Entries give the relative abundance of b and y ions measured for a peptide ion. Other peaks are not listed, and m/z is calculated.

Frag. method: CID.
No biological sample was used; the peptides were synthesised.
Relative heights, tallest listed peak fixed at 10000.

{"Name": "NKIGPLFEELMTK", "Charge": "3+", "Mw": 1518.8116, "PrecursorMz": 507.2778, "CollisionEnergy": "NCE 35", "peak_list": [[147.1128, 400, "y1"], [243.1452, 2300, "b2"], [246.6461, 300, "y4^2"], [248.1605, 3000, "y2"], [255.6554, 700, "b5^2"], [311.1674, 400, "y5^2"], [312.1974, 2100, "b6^2"], [356.2292, 2400, "b3"], [375.6888, 1300, "y6^2"], [379.2010, 3799, "y3"], [385.7316, 3501, "b7^2"], [413.2507, 1899, "b4"], [449.2230, 10000, "y7^2"], [450.2529, 6699, "b8^2"], [492.2850, 5298, "y4"], [510.3035, 200, "b5"], [514.7742, 500, "b9^2"], [554.2914, 2400, "y9^2"], [571.3162, 2700, "b10^2"], [582.8021, 5898, "y10^2"], [621.3276, 6099, "y5"], [623.3875, 7798, "b6"], [636.8365, 3401, "b11^2"], [639.3441, 6299, "y11^2"], [687.3603, 3301, "b12^2"], [703.3916, 3201, "y12^2"], [750.3702, 7998, "y6"], [770.4559, 2100, "b7"], [897.4387, 2500, "y7"], [899.4985, 900, "b8"], [1010.5227, 100, "y8"], [1028.5411, 100, "b9"]]}

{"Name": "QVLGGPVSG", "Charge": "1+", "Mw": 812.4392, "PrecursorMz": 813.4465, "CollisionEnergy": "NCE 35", "peak_list": [[341.2183, 900, "b3"], [359.1925, 2700, "y4"], [398.2398, 2100, "b4"], [416.2140, 1801, "y5"], [455.2613, 2300, "b5"], [473.2354, 3401, "y6"], [552.3140, 500, "b6"], [586.3195, 10000, "y7"], [651.3824, 8501, "b7"], [685.3879, 400, "y8"], [738.4145, 7900, "b8"]]}

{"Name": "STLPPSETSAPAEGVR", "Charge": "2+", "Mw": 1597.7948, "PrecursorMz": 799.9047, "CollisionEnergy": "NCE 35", "peak_list": [[628.3413, 600, "y6"], [649.3228, 10000, "y13^2"], [699.3784, 100, "y7"], [705.8648, 900, "y14^2"], [712.3512, 200, "b7"], [786.4105, 100, "y8"], [887.4581, 300, "y9"], [971.4680, 300, "b10"], [1200.5854, 200, "y12"], [1297.6383, 400, "y13"]]}